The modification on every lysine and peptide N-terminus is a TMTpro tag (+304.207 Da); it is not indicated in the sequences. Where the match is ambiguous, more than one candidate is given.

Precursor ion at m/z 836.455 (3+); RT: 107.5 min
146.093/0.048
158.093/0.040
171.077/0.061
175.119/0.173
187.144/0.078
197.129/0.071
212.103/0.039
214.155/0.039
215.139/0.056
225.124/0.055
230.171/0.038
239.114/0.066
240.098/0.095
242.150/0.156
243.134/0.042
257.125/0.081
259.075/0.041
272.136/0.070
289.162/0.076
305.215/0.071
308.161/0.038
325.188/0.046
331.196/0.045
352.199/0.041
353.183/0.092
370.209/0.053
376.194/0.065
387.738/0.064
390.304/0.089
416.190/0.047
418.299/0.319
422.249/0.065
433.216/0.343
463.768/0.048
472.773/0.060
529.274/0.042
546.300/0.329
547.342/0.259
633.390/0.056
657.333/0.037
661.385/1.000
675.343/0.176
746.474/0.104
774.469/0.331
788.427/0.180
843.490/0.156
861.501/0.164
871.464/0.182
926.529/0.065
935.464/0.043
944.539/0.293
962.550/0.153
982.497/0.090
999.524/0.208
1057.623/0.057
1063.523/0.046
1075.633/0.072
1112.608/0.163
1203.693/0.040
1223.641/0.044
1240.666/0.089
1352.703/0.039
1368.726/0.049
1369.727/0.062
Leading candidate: IENISTLQQLQM[Oxidation]LELGSNR (almost certain, 99%)
Monoisotopic mass: 2506.3386 Da | Intensity explained: 85% | Bond coverage: 17 of 18 | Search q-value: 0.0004 | Residues whose order the peaks leave open: Q9-L10
Labelled peaks: y1-NH3 158.093, y1 175.119, int. TL-CO 187.144, int. TL-H2O 197.129, int. LQ-CO 214.155, int. TL 215.139, int. LE-H2O 225.124, int. LQ 242.150, int. LE 243.134, int. QQ 257.125, y2-NH3 272.136, y2 289.162, tag ion 305.215, int. LQQ 370.209, y3 376.194, a1 390.304, y4-NH3 416.190, b1 418.299, y4 433.216, y5-NH3 529.274, y5 546.300, b2 547.342, a3 633.390, y6-H2O 657.333, b3 661.385, y6 675.343, a4 746.474, b4 774.469, y7 788.427, b5-H2O 843.490, b5 861.501, y8-CH4SO 871.464, y8 935.464, b6-H2O 944.539, b6 962.550, y9-CH4SO 999.524, b7-H2O 1057.623, y9 1063.523, b7 1075.633, y10-CH4SO 1112.608, b8 1203.693, y11-CH4SO 1240.666, y12-CH4SO 1368.726, y12-CH4SO+i 1369.727

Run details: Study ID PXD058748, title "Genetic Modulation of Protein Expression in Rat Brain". Species sampled: Rattus norvegicus. Conditions of this sample: material: whole brain. The proteins underwent trypsin digestion. Instrument: Orbitrap Fusion, HCD.